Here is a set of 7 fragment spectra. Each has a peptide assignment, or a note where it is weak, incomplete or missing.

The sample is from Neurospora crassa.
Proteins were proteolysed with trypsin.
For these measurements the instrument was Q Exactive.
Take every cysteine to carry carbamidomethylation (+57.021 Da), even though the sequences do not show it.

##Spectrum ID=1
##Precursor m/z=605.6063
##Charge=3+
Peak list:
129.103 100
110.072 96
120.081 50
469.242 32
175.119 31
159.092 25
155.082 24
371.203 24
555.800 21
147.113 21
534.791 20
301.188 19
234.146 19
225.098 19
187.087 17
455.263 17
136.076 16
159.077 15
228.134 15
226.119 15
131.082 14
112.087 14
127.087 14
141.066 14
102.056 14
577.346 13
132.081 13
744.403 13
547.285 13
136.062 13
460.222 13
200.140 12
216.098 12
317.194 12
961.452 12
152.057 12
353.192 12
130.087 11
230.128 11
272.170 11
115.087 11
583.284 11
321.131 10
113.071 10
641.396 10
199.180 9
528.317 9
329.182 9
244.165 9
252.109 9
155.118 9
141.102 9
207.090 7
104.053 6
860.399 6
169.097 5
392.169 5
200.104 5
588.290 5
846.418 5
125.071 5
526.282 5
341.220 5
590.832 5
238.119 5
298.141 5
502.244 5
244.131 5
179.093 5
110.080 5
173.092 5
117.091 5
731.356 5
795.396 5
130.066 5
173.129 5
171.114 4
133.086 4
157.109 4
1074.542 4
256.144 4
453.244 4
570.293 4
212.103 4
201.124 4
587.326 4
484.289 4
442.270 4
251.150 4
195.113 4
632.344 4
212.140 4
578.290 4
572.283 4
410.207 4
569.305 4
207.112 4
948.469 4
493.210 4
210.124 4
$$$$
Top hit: GTPGPWGGHGS[Phospho]PYLHSK
Estimated confidence: very high, 98%
Close rivals: n/a
Fragment assignments:
m/z 147.113: y1
m/z 234.146: y2
m/z 371.203: y3
m/z 484.289: y4
m/z 744.403: y6
m/z 159.077: b2
m/z 410.207: b5
m/z 129.103: y1-H2O
m/z 130.087: y1-NH3
m/z 353.192: y3-H2O
m/z 731.356: y14-H3PO4(2+)
m/z 141.066: b2-H2O
m/z 238.119: b3-H2O
m/z 131.082: a2
m/z 228.134: a3
m/z 252.109: int(GGH)
m/z 110.072: imm(H)
m/z 136.076: imm(Y)
m/z 159.092: imm(W)

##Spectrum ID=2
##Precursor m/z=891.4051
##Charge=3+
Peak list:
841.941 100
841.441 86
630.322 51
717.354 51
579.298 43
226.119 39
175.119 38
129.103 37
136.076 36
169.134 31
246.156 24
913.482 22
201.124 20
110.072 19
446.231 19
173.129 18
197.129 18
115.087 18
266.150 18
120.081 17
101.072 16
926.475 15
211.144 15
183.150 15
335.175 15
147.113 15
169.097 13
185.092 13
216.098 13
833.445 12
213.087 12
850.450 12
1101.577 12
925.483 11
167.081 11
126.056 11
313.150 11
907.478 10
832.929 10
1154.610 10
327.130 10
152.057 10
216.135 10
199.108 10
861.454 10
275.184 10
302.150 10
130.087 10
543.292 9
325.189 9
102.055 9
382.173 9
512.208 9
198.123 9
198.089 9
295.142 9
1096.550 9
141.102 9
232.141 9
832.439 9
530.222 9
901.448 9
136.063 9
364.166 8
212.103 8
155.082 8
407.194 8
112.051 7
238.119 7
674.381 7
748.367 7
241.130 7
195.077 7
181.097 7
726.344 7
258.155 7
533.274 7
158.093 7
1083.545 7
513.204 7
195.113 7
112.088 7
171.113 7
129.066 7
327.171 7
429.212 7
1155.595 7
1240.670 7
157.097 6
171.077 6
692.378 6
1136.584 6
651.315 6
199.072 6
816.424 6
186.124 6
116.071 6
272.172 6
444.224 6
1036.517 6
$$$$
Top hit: LPPPPDIMPDNYQNS[Phospho]PVSPSPSSR
Estimated confidence: high, 85%
Close rivals: another sequence or form - very low, 15%
Fragment assignments:
m/z 175.119: y1
m/z 446.231: y4
m/z 533.274: y5
m/z 630.322: y6
m/z 717.354: y7
m/z 816.424: y8
m/z 913.482: y9
m/z 211.144: b2
m/z 861.454: b8
m/z 158.093: y1-NH3
m/z 429.212: y4-NH3
m/z 1096.550: y11-H3PO4
m/z 183.150: a2
m/z 327.130: int(PDN)
m/z 407.194: int(PPPD)
m/z 651.315: int(PPPDIM)
m/z 101.072: imm(Q)
m/z 112.088: imm(R-NH3)
m/z 136.076: imm(Y)

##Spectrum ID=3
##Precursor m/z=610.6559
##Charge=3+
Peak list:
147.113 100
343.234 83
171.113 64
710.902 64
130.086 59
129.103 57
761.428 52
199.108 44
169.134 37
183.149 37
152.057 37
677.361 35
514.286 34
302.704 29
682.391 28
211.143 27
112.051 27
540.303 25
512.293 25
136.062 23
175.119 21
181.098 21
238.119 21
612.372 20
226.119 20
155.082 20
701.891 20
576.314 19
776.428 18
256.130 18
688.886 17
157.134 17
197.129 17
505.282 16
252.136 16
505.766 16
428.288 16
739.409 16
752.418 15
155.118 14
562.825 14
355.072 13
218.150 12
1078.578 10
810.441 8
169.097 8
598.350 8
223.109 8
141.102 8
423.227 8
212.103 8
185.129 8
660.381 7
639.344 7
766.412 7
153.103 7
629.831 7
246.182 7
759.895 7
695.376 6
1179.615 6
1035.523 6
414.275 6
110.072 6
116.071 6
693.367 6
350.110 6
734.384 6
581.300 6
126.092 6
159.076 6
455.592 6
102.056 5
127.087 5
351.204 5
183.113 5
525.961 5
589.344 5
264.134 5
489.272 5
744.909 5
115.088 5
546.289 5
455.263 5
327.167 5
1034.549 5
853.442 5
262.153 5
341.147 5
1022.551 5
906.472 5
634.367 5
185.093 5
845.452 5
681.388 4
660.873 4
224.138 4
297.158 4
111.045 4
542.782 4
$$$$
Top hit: IPTGPAATSRPVS[Phospho]TAPVK
Estimated confidence: low, 60%
Close rivals: IPTGPAATSRPVST[Phospho]APVK - very low, 25%; IPTGPAATS[Phospho]RPVSTAPVK - very low, 10%
These differ only in where the modification sits.
Fragment assignments (top candidate):
m/z 147.113: y1
m/z 246.182: y2
m/z 343.234: y3
m/z 414.275: y4
m/z 1034.549: y9
m/z 759.895: y15(2+)
m/z 211.143: b2
m/z 129.103: y1-H2O
m/z 130.086: y1-NH3
m/z 512.293: y10-H3PO4(2+)
m/z 562.825: y11-H3PO4(2+)
m/z 598.350: y12-H3PO4(2+)
m/z 682.391: y14-H3PO4(2+)
m/z 710.902: y15-H3PO4(2+)
m/z 761.428: y16-H3PO4(2+)
m/z 351.204: b4-H2O
m/z 695.376: b15-H3PO4(2+)
m/z 183.149: a2
m/z 226.119: int(GPA)
m/z 238.119: int(PTG-H2O)
m/z 256.130: int(PTG)
m/z 297.158: int(GPAA)
m/z 327.167: int(TGPA)

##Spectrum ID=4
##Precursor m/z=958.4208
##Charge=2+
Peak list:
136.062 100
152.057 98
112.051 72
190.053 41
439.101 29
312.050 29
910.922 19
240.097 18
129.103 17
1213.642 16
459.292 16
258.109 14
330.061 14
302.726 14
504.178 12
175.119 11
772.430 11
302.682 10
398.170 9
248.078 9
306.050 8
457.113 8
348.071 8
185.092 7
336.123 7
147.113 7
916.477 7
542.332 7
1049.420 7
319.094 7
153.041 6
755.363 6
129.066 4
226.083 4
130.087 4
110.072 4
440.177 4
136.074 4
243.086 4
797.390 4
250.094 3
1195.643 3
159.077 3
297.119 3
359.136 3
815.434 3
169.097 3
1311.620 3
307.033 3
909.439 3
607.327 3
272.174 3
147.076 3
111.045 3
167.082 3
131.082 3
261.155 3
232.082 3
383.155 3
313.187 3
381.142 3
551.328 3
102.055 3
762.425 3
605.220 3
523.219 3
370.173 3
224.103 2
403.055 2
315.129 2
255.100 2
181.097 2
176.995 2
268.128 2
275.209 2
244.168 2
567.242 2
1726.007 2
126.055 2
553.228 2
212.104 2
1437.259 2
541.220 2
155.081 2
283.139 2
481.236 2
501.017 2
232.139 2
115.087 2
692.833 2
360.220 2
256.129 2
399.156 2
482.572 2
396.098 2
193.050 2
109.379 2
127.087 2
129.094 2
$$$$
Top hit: [Acetyl]-M[Oxidation]EQGTPSITGSET[Phospho]PSKK
Estimated confidence: high, 90%
Close rivals: n/a
Fragment assignments:
m/z 147.113: y1
m/z 275.209: y2
m/z 459.292: y4
m/z 1311.620: y12
m/z 190.053: b1
m/z 319.094: b2
m/z 504.178: b4
m/z 605.220: b5
m/z 129.103: y1-H2O
m/z 130.087: y1-NH3
m/z 542.332: y5-H3PO4
m/z 815.434: y8-H3PO4
m/z 916.477: y9-H3PO4
m/z 1213.642: y12-H3PO4
m/z 607.327: y12-H3PO4(2+)
m/z 383.155: b3-CH4SO
m/z 440.177: b4-CH4SO
m/z 909.439: precursor-H3PO4(2+)
m/z 102.055: imm(E)

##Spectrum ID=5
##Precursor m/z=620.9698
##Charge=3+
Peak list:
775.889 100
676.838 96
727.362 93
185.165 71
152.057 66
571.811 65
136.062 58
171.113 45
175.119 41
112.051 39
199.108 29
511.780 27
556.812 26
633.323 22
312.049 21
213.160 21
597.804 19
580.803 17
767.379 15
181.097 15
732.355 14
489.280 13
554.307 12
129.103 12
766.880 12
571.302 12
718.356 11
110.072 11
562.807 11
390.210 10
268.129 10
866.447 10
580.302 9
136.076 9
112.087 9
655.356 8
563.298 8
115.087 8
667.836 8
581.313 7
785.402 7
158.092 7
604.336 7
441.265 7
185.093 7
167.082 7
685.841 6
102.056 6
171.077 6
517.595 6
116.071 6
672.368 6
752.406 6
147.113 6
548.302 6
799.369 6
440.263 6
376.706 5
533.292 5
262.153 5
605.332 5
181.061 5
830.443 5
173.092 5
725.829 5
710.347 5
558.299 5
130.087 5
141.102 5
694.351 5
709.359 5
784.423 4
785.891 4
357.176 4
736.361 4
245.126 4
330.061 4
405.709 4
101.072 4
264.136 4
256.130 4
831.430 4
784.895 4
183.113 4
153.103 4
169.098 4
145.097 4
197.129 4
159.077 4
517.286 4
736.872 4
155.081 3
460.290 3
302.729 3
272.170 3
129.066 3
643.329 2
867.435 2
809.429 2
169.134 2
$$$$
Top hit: IVPTSAGDRGGPPS[Phospho]VGASR
Estimated confidence: very high, 99%
Close rivals: n/a
Fragment assignments:
m/z 175.119: y1
m/z 262.153: y2
m/z 390.210: y4
m/z 489.280: y5
m/z 725.829: y15(2+)
m/z 213.160: b2
m/z 736.361: b15(2+)
m/z 158.092: y1-NH3
m/z 245.126: y2-NH3
m/z 558.299: y6-H3PO4
m/z 655.356: y7-H3PO4
m/z 752.406: y8-H3PO4
m/z 376.706: y8-H3PO4(2+)
m/z 809.429: y9-H3PO4
m/z 866.447: y10-H3PO4
m/z 511.780: y11-H3PO4(2+)
m/z 597.804: y13-H3PO4(2+)
m/z 633.323: y14-H3PO4(2+)
m/z 676.838: y15-H3PO4(2+)
m/z 727.362: y16-H3PO4(2+)
m/z 775.889: y17-H3PO4(2+)
m/z 185.165: a2
m/z 101.072: int(AG-CO)
m/z 129.066: int(AG)
m/z 155.081: int(GP)
m/z 159.077: int(SA)
m/z 169.134: int(VP-CO)
m/z 171.113: int(PT-CO)
m/z 181.097: int(PT-H2O)
m/z 197.129: int(VP)
m/z 199.108: int(PT)
m/z 357.176: int(PTSA)
m/z 112.087: imm(R-NH3)

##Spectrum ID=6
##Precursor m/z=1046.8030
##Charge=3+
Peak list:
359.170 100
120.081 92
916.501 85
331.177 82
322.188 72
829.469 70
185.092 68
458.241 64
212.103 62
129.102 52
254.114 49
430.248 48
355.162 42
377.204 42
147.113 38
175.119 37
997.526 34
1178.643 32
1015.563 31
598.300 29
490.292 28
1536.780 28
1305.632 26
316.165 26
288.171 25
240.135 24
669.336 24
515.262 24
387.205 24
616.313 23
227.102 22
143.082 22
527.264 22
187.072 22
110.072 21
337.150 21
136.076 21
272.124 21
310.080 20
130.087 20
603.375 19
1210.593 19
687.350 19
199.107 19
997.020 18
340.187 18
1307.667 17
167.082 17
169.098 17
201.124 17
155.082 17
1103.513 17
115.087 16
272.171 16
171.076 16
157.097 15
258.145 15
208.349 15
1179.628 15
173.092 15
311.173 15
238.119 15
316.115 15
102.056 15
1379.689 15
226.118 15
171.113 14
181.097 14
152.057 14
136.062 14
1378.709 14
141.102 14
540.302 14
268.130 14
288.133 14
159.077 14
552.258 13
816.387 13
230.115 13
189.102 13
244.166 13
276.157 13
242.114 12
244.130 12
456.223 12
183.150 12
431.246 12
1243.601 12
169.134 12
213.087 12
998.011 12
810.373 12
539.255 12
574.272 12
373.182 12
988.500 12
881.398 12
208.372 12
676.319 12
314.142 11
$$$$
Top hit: [Acetyl]-AASTTT[Phospho]PTATTRPFFTM[Oxidation]NPTTTEHDFR
Estimated confidence: very low, 20%
Close rivals: [Acetyl]-AASTTTPTATTRPFFT[Phospho]M[Oxidation]NPTTTEHDFR - very low, 10%; [Acetyl]-AAST[Phospho]TTPTATTRPFFTM[Oxidation]NPTTTEHDFR - very low, 5%; [Acetyl]-AASTTTPTATT[Phospho]RPFFTM[Oxidation]NPTTTEHDFR - very low, 5%; another sequence or form - low, 60%
These differ only in where the modification sits.
Fragment assignments (top candidate):
m/z 175.119: y1
m/z 322.188: y2
m/z 574.272: y4
m/z 1103.513: y9
m/z 552.258: y9(2+)
m/z 185.092: b2
m/z 272.124: b3
m/z 167.082: b2-H2O
m/z 254.114: b3-H2O
m/z 355.162: b4-H2O
m/z 157.097: a2
m/z 244.130: a3
m/z 102.056: imm(E)
m/z 110.072: imm(H)
m/z 120.081: imm(F)

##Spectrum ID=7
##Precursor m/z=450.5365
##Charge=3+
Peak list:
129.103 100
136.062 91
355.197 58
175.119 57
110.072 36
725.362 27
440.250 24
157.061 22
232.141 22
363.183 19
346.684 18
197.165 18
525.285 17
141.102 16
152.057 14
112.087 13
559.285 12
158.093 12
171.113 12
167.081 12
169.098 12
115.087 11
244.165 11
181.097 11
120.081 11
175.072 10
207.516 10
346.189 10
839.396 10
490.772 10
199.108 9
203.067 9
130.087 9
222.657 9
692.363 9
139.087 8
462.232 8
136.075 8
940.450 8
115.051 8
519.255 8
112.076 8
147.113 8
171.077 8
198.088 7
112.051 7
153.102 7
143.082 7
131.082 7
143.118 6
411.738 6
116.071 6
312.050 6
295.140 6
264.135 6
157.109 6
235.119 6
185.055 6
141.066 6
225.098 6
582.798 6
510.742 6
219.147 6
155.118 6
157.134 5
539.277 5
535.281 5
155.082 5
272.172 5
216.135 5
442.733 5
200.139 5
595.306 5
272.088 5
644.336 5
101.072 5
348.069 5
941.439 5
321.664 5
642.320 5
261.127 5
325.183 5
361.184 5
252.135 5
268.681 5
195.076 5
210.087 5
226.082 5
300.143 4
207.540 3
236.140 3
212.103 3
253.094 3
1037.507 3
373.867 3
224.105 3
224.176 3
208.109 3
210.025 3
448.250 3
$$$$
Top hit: SDS[Phospho]TGLPGSHRR
Estimated confidence: very high, 98%
Close rivals: n/a
Fragment assignments:
m/z 175.119: y1
m/z 355.197: y6(2+)
m/z 411.738: y7(2+)
m/z 440.250: y8(2+)
m/z 490.772: y9(2+)
m/z 203.067: b2
m/z 157.109: y1-H2O
m/z 158.093: y1-NH3
m/z 595.306: y5-NH3
m/z 692.363: y6-NH3
m/z 346.189: y6-H2O(2+)
m/z 346.684: y6-NH3(2+)
m/z 525.285: y10-H3PO4(2+)
m/z 582.798: y11-H3PO4(2+)
m/z 185.055: b2-H2O
m/z 272.088: b3-H3PO4
m/z 175.072: a2
m/z 110.072: imm(H)
m/z 112.087: imm(R-NH3)